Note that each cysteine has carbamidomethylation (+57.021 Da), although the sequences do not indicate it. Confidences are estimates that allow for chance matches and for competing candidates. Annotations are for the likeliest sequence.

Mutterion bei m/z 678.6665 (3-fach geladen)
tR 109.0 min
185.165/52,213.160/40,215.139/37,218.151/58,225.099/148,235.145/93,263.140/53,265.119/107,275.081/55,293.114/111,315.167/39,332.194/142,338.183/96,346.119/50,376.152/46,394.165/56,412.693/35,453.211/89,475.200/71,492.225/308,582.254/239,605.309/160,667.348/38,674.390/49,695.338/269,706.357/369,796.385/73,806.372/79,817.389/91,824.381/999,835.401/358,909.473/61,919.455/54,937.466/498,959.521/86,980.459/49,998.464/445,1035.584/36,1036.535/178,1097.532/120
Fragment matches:
y2 218.151
y3 332.194
y4 492.225
y5 605.309
y6 706.357
y7 835.401
y8 998.464
y9 1097.532
b2 225.099
b3 338.183
b4 453.211
b5 582.254
b6 695.338
b7 824.381
b7^2+ 412.693
b8 937.466
b9 1036.535
y3-NH3 315.167
y4-NH3 475.200
y7-H2O 817.389
y8-H2O 980.459
b7-H2O 806.372
b8-H2O 919.455
a7 796.385
a8 909.473
internal-IV-CO 185.165
internal-IV 213.160
internal-TL 215.139
internal-VY-CO 235.145
internal-VY 263.140
internal-YE-CO 265.119
internal-CN 275.081
internal-YE 293.114
internal-CNA 346.119
internal-YET-H2O 376.152
internal-YET 394.165
Best hit: SHLDELEIVYETLCNAK
Confidence in the match: 0.99
Formula: C88H140N22O31S; Mass error: +0.1 ppm; Bonds covered: 14 of 16; Protein: Arylphorin subunit alpha (A0A8R2C8Y4); Protein positions: 117-133; Protein's organism: Bombyx mori; Order not shown by the fragments: S1-H2, A16-K17

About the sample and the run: The sample analysed here came from Bombyx mori. Conditions of this sample: material: whole animal; time: pupa, day 3 post-pupation; stage: pupa. The digesting enzyme was trypsin. The fragmentation method was HCD, and the measurements were made on Orbitrap Exploris 480.